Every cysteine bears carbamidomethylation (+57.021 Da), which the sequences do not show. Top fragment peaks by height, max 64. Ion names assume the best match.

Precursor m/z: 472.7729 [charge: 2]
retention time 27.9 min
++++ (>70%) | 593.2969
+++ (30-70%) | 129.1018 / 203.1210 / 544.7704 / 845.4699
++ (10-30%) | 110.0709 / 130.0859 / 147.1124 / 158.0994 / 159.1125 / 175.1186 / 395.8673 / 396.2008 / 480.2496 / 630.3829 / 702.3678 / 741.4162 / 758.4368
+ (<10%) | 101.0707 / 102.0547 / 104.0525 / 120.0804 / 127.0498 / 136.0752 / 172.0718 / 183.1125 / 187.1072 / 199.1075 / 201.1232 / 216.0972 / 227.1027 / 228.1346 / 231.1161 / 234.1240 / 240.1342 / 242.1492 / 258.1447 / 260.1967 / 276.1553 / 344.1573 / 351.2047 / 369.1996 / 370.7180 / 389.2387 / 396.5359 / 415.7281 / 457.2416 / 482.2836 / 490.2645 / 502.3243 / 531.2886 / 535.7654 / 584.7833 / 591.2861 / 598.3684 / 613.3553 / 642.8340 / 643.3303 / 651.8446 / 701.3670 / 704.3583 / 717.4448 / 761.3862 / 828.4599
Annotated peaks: 845.4699 is y7, 129.1018 is y1-H2O, 147.1124 is y1, 130.0859 is y1-NH3, 159.1125 is a2, 758.4368 is y6, 741.4162 is y6-NH3, 630.3829 is y5, 389.2387 is y3, 502.3243 is y4, 187.1072 is b2, 276.1553 is y2, 101.0707 is imm(Q), 613.3553 is y5-NH3, 370.7180 is y6-H2O²⁺, 457.2416 is internal-SQQI, 344.1573 is internal-SQQ, 258.1447 is y2-H2O, 102.0547 is imm(E)
Peptide: VSQQILEK
Conf.: 0.99
Could also be: none close
PTMs: none | Intensity explained: 32% | Cleavages seen: 7 of 7 | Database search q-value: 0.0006 | Protein: Complex I assembly factor ACAD9, mitochondrial (ACAD9, Q9H845) | Taxon: Homo sapiens | Order not fixed by the main ion series: none

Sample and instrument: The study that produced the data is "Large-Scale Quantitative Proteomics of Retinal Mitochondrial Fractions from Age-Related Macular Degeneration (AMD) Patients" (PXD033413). The specimen is from Homo sapiens. Sample conditions: material: retinal pigment epithelium, organelle-enriched fraction; clinical group: early AMD (Minnesota Grading System stage 2). For digestion, trypsin was used. Data acquired on Orbitrap Fusion Lumos.